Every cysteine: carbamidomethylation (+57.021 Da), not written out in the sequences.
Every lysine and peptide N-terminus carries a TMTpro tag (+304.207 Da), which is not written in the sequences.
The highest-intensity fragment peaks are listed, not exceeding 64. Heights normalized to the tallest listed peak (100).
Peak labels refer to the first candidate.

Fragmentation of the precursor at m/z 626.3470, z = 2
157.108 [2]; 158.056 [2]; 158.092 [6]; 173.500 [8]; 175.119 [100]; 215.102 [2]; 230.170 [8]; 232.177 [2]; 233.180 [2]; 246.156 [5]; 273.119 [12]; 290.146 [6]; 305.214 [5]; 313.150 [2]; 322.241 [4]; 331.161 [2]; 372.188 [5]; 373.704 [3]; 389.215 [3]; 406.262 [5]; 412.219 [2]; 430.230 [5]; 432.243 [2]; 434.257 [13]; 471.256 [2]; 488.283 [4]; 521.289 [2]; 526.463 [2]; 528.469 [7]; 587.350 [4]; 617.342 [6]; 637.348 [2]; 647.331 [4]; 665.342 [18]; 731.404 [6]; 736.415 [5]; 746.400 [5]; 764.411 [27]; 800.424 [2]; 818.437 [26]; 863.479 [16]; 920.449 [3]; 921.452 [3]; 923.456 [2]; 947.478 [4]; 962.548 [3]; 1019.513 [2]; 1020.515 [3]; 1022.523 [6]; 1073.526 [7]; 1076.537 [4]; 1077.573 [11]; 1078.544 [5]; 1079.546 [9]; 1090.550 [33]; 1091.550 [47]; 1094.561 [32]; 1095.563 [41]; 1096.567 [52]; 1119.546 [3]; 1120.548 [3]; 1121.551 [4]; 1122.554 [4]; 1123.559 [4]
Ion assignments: 175.119 (y1), 290.146 (y2), 389.215 (y3), 488.283 (y4), 587.350 (y5), 731.404 (y7), 818.437 (y8), 434.257 (b1), 521.289 (b2), 665.342 (b4), 764.411 (b5), 863.479 (b6), 962.548 (b7), 1077.573 (b8), 157.108 (y1-H2O), 158.092 (y1-NH3), 273.119 (y2-NH3), 372.188 (y3-NH3), 471.256 (y4-NH3), 800.424 (y8-H2O), 647.331 (b4-H2O), 746.400 (b5-H2O), 406.262 (a1), 637.348 (a4), 736.415 (a5), 617.342 (precursor-H2O++), 215.102 (internal VD), 331.161 (internal SGSV), 305.214 (whole tag)
Top candidate: ESGSVVVDR
Probability: 99%
Alternative assignments: none
Formula: C46[13C]7H91N13[15N]2O19
Monoisotopic mass: 1250.6791 Da
Precursor mass error: +0.3 ppm
Backbone bonds with an ion: 7 of 8
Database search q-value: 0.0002
Measured neutral mass: 1250.679 Da
Stretches of unproven order: G3-S4

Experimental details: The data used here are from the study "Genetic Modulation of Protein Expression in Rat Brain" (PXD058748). Sample: Rattus norvegicus. Sample conditions: material: whole brain. The proteins underwent trypsin digestion. The measurements used Orbitrap Fusion as the mass spectrometer and HCD for fragmentation.